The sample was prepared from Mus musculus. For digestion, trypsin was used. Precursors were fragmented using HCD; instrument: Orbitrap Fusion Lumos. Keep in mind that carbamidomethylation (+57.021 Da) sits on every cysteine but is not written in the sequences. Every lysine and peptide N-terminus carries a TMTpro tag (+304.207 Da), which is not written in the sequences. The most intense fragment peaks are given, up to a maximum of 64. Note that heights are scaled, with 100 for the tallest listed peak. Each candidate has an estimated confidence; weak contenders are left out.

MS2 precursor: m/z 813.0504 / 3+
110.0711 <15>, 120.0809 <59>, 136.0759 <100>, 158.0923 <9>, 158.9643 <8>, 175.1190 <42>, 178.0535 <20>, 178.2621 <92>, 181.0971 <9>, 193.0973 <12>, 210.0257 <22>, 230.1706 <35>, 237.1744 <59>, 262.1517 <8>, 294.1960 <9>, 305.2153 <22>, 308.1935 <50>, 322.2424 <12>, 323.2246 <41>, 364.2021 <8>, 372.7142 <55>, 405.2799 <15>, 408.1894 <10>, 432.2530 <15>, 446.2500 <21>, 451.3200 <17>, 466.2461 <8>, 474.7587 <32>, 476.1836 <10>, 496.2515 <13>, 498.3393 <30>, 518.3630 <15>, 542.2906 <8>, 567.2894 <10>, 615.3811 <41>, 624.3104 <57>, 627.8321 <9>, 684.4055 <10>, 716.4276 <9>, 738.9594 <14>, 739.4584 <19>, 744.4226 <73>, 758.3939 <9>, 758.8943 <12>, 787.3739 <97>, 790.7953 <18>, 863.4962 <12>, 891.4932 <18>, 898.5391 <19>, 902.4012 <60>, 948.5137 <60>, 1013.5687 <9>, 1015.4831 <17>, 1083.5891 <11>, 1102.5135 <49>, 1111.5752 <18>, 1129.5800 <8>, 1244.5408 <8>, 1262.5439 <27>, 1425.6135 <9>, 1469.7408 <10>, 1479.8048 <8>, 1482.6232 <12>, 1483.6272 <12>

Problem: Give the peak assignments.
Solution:
- 175.12: y1 +R
- 262.15: y2 +S
- 496.25: y4 +AY
- 567.29: y5 +A
- 624.31: y6 +G
- 787.37: y7 +Y
- 902.40: y8 +D
- 1015.48: y9 +L
- 1102.51: y10 +S
- 1262.54: y11 +C
- 1425.61: y12 +Y
- 1482.62: y13 +G
- 158.09: y1-NH3
- 408.19: y3-NH3
- 1244.54: y11-H2O
- 615.38: b3-CH4SO
- 744.42: b4-CH4SO
- 891.49: b5-CH4SO
- 948.51: b6-CH4SO
- 1111.58: b7-CH4SO
- 476.18: internal CSLD
- 120.08: imm(F)
- 136.08: imm(Y)
- 305.22: intact tag
- 1483.63: y13 isotope

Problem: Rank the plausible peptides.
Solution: {"M(ox)INEFGYCSLDYGAAYSR": "fairly confident, 90%"}

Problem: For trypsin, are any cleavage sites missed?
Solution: There are none.

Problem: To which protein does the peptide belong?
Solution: Titin (Ttn, A2ASS6), residues 1759 to 1776.

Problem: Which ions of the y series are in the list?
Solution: y1, y2, y4, y5, y6, y7, y8, y9, y10, y11, y12 and y13.

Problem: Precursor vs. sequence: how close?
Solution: The calculated m/z is 813.0423, so the error is +10.0 ppm.